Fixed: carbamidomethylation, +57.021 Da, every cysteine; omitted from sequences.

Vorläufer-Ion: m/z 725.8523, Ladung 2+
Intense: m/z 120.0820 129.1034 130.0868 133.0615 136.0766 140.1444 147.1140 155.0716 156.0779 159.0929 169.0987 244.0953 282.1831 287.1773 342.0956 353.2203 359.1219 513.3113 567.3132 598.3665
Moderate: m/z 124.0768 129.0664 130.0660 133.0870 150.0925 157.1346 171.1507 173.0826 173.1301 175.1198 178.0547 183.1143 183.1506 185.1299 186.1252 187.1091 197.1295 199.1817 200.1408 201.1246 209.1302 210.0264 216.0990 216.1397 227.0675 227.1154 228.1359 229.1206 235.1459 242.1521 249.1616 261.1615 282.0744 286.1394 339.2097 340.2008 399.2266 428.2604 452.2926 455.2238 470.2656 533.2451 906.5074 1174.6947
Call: DQDWPALAVDLAH, probability 0.99
Calculated monoisotopic mass: 1449.6888 Da | Error: +0.8 ppm | Intensity explained: 34% | Backbone bonds with an ion: 7 of 12 | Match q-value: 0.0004 | Source protein: Rab3 GTPase-activating protein non-catalytic subunit (RAB3GAP2, Q9H2M9) | Protein's organism: Homo sapiens
Fragment ions:
* 156.08 = y1
* 227.12 = y2
* 340.20 = y3
* 455.22 = y4
* 906.51 = y9
* 244.10 = b2
* 359.12 = b3
* 227.07 = b2-NH3
* 342.10 = b3-NH3
* 216.10 = a2
* 282.18 = internal-PAL
* 286.14 = internal-AVD
* 353.22 = internal-PALA
* 399.23 = internal-LAVD
* 452.29 = internal-PALAV
* 567.31 = internal-PALAVD
* 159.09 = Imm-W

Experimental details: Sample species: Homo sapiens. Proximity-labelling proteomics to find proteins interacting with the Kv1.3 potassium channel in Jurkat T cells. TurboID was fused to the N or C terminus of Kv1.3, or to a C-terminal fusion lacking the PDZ-binding motif, and stably expressed. Biotinylated proteins (streptavidin pull-down) and whole-cell proteomes were compared with untransduced control cells (n=3 per group). Conditions of this sample: strain: Jurkat clone E6-1; material: cells; medium: RPMI-1640 with 10% FBS. The protein sample was treated with trypsin for digestion. Instrument: Q Exactive. The software merged each recognised isotope cluster into one peak at charge 1.